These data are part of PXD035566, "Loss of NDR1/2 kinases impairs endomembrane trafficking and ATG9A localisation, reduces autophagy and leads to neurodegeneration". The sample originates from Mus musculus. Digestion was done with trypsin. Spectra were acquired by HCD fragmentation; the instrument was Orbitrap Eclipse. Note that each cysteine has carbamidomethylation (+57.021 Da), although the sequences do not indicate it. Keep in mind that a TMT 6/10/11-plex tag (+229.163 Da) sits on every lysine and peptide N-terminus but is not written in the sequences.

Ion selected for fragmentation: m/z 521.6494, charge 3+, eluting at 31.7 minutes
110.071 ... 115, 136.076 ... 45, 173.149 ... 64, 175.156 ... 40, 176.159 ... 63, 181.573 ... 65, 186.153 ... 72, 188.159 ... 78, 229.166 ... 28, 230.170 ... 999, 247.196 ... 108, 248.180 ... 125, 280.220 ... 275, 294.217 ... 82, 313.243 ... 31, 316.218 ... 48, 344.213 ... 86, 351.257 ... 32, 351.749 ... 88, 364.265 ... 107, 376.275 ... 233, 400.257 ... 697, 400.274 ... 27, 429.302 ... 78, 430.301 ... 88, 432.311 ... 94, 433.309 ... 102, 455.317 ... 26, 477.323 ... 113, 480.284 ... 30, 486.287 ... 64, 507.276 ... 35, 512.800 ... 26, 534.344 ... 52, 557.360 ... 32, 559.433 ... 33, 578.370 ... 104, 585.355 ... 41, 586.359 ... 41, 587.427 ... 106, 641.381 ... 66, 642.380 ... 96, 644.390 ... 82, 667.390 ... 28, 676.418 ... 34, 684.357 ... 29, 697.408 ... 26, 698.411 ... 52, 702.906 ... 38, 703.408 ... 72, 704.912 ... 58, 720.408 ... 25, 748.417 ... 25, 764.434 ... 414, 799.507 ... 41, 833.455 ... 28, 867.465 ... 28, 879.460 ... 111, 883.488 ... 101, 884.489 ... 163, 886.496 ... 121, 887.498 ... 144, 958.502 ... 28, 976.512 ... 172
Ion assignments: cleaved tag 230.170, b1++ 294.217, y1 376.275, b3++ 400.257, y2 477.323, a1 559.433, y3 578.370, b1 587.427, y5 764.434, b3 799.507, y6 879.460, y7-H2O 958.502, y7 976.512
Best match: KPN(deam)GETTK (0.99)
Mods: deamidation on N3 | Molecular formula: C60[13C]12H122N13[15N]3O21 | Intensity explained: 48% | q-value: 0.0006